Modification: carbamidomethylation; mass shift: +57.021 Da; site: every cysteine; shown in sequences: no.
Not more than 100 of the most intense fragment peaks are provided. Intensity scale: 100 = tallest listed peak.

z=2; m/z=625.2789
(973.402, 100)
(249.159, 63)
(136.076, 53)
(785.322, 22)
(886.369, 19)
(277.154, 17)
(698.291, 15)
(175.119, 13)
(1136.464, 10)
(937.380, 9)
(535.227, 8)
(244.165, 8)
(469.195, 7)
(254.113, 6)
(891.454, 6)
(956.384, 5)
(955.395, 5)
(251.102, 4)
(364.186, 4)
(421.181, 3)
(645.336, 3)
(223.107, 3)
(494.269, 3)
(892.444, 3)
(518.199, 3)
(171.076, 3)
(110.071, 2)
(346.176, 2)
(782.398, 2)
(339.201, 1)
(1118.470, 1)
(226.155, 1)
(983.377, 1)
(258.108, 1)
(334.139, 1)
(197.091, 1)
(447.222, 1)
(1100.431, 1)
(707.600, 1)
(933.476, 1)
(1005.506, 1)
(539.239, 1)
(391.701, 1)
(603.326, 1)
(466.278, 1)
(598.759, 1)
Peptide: LYSTSYNMDR (99%)
PTMs: none
Molecular formula: C53H80N14O19S
Calculated mass: 1248.5445 Da
Error: -1.0 ppm
Share of listed intensity explained: 84%
Measured neutral mass: 1248.543 Da
Order not fixed by the main ion series: M8-D9
Fragment assignments: {"Y immonium": 136.076, "y1": 175.119, "internal-YS-CO": 223.107, "a2": 249.159, "internal-YS": 251.102, "b2": 277.154, "b3-H2O": 346.176, "b3": 364.186, "y3": 421.181, "b4-H2O": 447.222, "y4-NH3": 518.199, "y4": 535.227, "y5": 698.291, "y6": 785.322, "y7": 886.369, "y8-H2O": 955.395, "y8-NH3": 956.384, "y8": 973.402, "y9": 1136.464}

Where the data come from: The sample was prepared from Homo sapiens. These are HCD spectra.